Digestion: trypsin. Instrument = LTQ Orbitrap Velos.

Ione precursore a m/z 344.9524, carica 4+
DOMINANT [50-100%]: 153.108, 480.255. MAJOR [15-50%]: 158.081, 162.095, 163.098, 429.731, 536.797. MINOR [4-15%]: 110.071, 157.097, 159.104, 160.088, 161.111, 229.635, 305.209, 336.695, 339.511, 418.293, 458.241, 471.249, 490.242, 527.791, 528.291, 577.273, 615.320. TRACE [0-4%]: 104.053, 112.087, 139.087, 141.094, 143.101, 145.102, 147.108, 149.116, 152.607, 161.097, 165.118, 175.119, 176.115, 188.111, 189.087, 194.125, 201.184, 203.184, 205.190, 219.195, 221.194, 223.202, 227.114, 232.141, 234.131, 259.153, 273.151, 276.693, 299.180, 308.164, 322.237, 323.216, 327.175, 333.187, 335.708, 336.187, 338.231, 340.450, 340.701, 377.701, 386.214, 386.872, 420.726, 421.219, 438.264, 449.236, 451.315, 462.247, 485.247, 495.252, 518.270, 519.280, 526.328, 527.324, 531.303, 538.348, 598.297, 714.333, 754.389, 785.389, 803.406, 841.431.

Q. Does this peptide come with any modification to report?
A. Yes, the peptide carries an iTRAQ 8-plex tag on the N-terminus.

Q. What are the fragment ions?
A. 175.12 is y1 | 232.14 is y2 | 333.19 is y3 | 518.27 is y5 | 615.32 is y6 | 308.16 is y6^2+ | 386.21 is y7^2+ | 429.73 is y8^2+ | 480.26 is y9^2+ | 418.29 is b1 | 598.30 is y6-NH3 | 754.39 is y7-NH3 | 377.70 is y7-NH3^2+ | 841.43 is y8-NH3 | 420.73 is y8-H2O^2+ | 421.22 is y8-NH3^2+ | 471.25 is y9-H2O^2+ | 340.45 is precursor-H2O^4+ | 340.70 is precursor-NH3^4+ | 112.09 is imm R-NH3

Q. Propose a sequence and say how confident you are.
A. [iTRAQ8plex]-ITSRPGQTGR - 99%

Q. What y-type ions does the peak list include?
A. y1, y2, y3, y5, y6, y7, y8 and y9.

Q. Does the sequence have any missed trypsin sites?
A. There are none.